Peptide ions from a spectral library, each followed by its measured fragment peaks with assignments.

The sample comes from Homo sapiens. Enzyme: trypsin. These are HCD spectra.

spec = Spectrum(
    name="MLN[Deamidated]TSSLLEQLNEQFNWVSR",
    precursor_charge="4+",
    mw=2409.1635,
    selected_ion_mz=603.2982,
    msms={120.081: (100.0, "immonium F"), 129.066: 24.2, 159.092: (49.4, "immonium W"), 171.149: 44.5, 172.115: 15.8, 175.119: (35.1, "y(1)"), 187.108: (14.6, "internal VS"), 197.129: 15.1, 199.145: 13.7, 204.135: 16.6, 217.137: (64.8, "a(2)"), 240.098: (47.0, "internal EQ-H2O"), 243.135: (16.0, "internal LE"), 244.093: (18.8, "internal NE"), 245.129: (27.4, "b(2)"), 258.108: (29.3, "internal EQ"), 262.119: (14.4, "internal FN"), 262.152: (63.6, "y(2)"), 265.640: (13.8, "y(4)-NH3²⁺"), 360.158: (15.4, "b(3)"), 361.218: (73.2, "y(3)"), 371.193: (20.5, "internal LEQ"), 468.212: 15.2, 486.222: 12.4, 547.299: (86.4, "y(4)"), 596.275: 12.6, 599.255: 18.3, 617.264: (18.8, "b(6)-H2O"), 635.273: (18.9, "b(6)"), 661.342: (93.7, "y(5)"), 712.369: 16.1, 730.350: (22.5, "b(7)-H2O"), 748.357: (21.0, "b(7)"), 791.384: (15.8, "y(6)-NH3"), 808.411: (72.3, "y(6)"), 919.442: (16.6, "y(7)-NH3"), 936.473: (33.7, "y(7)"), 937.464: 14.4, 1065.512: (18.9, "y(8)"), 1179.561: (32.8, "y(9)")}
)
ID confidence: almost certain, 98%

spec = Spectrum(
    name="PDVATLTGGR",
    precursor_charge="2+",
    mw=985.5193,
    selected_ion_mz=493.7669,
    msms={119.770: 8.4, 120.081: 18.3, 129.066: 14.5, 130.064: 9.9, 143.118: 14.7, 146.465: 9.6, 152.973: 8.0, 158.093: (12.8, "y(1)-NH3"), 159.092: 26.5, 175.120: (30.7, "y(1)"), 185.093: (27.8, "a(2)"), 213.087: (100.0, "b(2)"), 216.104: 8.8, 240.096: 9.4, 304.140: 8.1, 312.156: (22.6, "b(3)"), 316.130: 44.8, 412.182: 10.1, 429.213: 21.6, 464.245: 19.6, 465.257: 11.9, 503.292: (18.1, "y(5)"), 561.268: 11.4, 562.261: 8.9, 579.273: 36.0, 604.340: (37.3, "y(6)"), 675.377: (65.9, "y(7)"), 772.377: 9.7, 774.452: (26.0, "y(8)"), 889.466: (40.7, "y(9)"), 890.482: 13.6, 960.794: 9.5}
)
ID confidence: almost certain, 99%